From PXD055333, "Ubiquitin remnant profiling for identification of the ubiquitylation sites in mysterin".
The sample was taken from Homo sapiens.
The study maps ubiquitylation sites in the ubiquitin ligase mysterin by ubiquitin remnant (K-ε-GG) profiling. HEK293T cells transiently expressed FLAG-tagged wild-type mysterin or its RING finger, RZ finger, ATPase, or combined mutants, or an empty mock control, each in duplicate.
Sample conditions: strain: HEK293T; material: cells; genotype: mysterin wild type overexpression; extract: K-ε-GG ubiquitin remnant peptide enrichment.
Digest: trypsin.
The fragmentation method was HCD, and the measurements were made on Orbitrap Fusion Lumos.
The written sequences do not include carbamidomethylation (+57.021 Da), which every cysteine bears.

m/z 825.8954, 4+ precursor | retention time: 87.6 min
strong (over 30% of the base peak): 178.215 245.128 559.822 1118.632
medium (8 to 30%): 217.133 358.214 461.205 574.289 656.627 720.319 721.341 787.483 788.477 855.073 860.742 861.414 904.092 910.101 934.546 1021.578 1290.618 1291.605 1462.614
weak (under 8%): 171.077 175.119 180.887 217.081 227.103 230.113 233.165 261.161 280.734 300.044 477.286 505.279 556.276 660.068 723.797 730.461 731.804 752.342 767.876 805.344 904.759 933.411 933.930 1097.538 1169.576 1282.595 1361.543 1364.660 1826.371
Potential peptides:
  TDPFIFPECPHVYFCGNTPSFGSK[GG]IIR (0.90)
Explained intensity: 44%
Bond coverage: 11 of 26
Protein match: DNA polymerase delta subunit 2 (POLD2, P49005)
Protein positions: 390-416
Organism: Homo sapiens
Assignments: 175.12 -> y1, 730.46 -> y5, 787.48 -> y6, 934.55 -> y7, 1021.58 -> y8, 1118.63 -> y9, 559.82 -> y9(2+), 1097.54 -> y18(2+), 1290.62 -> y21(2+), 860.74 -> y21(3+), 217.08 -> b2, 461.21 -> b4, 574.29 -> b5, 556.28 -> b5-H2O, 358.21 -> PFI internal, 505.28 -> PFIF internal, 720.32 -> PECPHV internal